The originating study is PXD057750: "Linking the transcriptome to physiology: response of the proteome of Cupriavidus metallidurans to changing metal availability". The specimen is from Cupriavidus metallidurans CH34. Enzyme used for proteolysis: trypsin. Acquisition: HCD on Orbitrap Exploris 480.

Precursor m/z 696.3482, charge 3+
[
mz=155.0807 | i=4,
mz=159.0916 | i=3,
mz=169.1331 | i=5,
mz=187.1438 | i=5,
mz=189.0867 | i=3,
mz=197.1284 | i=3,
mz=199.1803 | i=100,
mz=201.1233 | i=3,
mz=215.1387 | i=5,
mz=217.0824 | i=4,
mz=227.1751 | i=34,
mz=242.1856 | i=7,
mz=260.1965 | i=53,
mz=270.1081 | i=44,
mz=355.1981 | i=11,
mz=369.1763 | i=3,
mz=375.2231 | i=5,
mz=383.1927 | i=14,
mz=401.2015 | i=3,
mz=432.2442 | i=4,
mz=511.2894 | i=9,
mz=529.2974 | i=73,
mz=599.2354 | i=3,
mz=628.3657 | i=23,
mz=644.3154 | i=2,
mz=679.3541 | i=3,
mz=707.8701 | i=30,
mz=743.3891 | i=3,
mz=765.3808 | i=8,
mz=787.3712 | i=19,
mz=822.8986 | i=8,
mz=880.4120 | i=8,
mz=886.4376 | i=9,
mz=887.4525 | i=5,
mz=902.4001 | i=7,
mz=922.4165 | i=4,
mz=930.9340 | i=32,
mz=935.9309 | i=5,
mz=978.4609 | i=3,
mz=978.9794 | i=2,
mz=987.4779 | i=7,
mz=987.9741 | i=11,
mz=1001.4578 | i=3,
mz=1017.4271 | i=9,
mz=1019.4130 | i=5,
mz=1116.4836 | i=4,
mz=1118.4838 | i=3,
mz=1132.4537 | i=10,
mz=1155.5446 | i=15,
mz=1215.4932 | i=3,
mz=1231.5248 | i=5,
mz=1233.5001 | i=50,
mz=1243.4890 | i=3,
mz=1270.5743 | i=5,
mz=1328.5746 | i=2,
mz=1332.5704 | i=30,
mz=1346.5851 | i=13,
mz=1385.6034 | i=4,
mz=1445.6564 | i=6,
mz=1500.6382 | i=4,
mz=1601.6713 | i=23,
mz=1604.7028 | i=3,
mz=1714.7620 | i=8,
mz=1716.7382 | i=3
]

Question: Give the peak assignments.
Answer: a2 at 199.18, y5 at 529.30, y2 at 260.20, DGP internal at 270.11, b2 at 227.18, y17(2+) at 930.93, y13(2+) at 707.87, y6 at 628.37, PGDL internal at 383.19, y18(2+) 13C at 987.97, y5-H2O at 511.29, y16(2+) at 880.41, y14(2+) at 765.38, y15(2+) at 822.90, y18(2+) at 987.48, y2-H2O at 242.19, y3 at 375.22, LT-CO internal at 187.14, LT internal at 215.14, VP-CO internal at 169.13, TD internal at 217.08, y4 at 432.24, y17-NH3(2+) at 922.42, GP internal at 155.08, y12(2+) at 679.35, DVPG internal at 369.18, TD-CO internal at 189.09, y18-H2O(2+) at 978.46, y7 at 743.39, VP internal at 197.13

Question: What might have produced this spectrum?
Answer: ILTDDDGPFRDVDVPGDLK
Certainty: 0.99
Other candidates: none close

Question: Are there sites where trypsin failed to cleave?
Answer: No cut occurred after R10, so the count is 1.